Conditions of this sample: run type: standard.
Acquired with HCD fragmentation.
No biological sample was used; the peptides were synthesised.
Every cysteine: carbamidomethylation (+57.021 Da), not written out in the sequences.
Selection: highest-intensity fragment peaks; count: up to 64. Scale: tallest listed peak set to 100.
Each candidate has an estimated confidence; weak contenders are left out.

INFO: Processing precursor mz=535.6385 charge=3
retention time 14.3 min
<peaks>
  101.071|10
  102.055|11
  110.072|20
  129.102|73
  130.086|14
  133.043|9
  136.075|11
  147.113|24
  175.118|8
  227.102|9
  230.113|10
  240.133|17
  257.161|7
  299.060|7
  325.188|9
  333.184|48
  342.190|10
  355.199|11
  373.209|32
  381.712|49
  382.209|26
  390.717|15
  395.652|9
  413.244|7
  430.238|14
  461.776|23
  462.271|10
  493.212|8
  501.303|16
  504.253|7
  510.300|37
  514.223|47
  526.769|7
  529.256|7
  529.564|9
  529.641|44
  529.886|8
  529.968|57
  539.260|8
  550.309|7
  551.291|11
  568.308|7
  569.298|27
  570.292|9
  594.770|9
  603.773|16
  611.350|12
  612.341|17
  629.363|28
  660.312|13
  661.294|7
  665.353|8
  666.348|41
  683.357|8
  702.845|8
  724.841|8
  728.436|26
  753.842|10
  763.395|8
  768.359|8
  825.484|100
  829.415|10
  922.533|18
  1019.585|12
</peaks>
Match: QTVKEPPPVQKPEK
Conf.: secure
Calculated mass: 1603.8934 Da | Intensity explained: 73% | Bonds covered: 9 of 13 | Measured neutral mass: 1603.894 Da
Peak assignments:
<peaks>
  101.071|10 (a1)
  102.055|11 (immonium E)
  110.072|20 (unknown)
  129.102|73 (y1-H2O)
  130.086|14 (y1-NH3)
  133.043|9 (unknown)
  136.075|11 (unknown)
  147.113|24 (y1)
  175.118|8 (unknown)
  227.102|9 (int. EP)
  230.113|10 (b2)
  240.133|17 (unknown)
  257.161|7 (int. QK)
  299.060|7 (unknown)
  325.188|9 (int. PVQ)
  333.184|48 (b6-H2O++)
  342.190|10 (b6++)
  355.199|11 (y3-H2O)
  373.209|32 (y3)
  381.712|49 (b7-H2O++)
  382.209|26 (b7-NH3++)
  390.717|15 (b7++)
  395.652|9 (unknown)
  413.244|7 (y7++)
  430.238|14 (b8-H2O++)
  461.776|23 (y8++)
  462.271|10 (unknown)
  493.212|8 (unknown)
  501.303|16 (y4)
  504.253|7 (unknown)
  510.300|37 (y9++)
  514.223|47 (unknown)
  526.769|7 (unknown)
  529.256|7 (unknown)
  529.564|9 (unknown)
  529.641|44 (p-H2O+++)
  529.886|8 (unknown)
  529.968|57 (p-NH3+++)
  539.260|8 (unknown)
  550.309|7 (unknown)
  551.291|11 (unknown)
  568.308|7 (b5-H2O)
  569.298|27 (b5-NH3)
  570.292|9 (unknown)
  594.770|9 (unknown)
  603.773|16 (unknown)
  611.350|12 (y5-H2O)
  612.341|17 (y5-NH3)
  629.363|28 (y5)
  660.312|13 (unknown)
  661.294|7 (unknown)
  665.353|8 (b6-H2O)
  666.348|41 (b6-NH3)
  683.357|8 (unknown)
  702.845|8 (unknown)
  724.841|8 (unknown)
  728.436|26 (y6)
  753.842|10 (unknown)
  763.395|8 (b7-NH3)
  768.359|8 (unknown)
  825.484|100 (y7)
  829.415|10 (unknown)
  922.533|18 (y8)
  1019.585|12 (y9)
</peaks>